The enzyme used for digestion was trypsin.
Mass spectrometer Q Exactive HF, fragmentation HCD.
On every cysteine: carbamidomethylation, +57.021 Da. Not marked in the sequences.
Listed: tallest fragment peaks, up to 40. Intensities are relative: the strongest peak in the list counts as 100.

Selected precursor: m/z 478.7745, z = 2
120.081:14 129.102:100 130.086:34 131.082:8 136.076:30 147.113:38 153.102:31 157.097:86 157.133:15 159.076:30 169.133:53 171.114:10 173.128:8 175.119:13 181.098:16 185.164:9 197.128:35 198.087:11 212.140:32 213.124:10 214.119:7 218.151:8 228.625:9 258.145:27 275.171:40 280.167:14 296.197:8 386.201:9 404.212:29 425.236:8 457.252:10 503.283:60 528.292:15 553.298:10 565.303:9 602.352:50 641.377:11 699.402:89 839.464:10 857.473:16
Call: VGTPVVEGAK
Probability: 99%
Next best: -
Monoisotopic mass: 955.5338 Da | Error: +0.6 ppm | Bond coverage: 9 of 9 | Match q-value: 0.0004 | Residues whose order the peaks leave open: none
Peak assignments: 129.102 a2 | 699.402 y7 | 157.097 b2 | 503.283 y5 | 169.133 int PV-CO | 602.352 y6 | 275.171 y3 | 147.113 y1 | 197.128 int PV | 130.086 y1-NH3 | 159.076 int GT | 404.212 y4 | 258.145 b3 | 857.473 y9 | 553.298 int PVVEGA | 839.464 y9-H2O | 386.201 y4-H2O | 296.197 int PVV | 425.236 int PVVE | 131.082 int GT-CO | 218.151 y2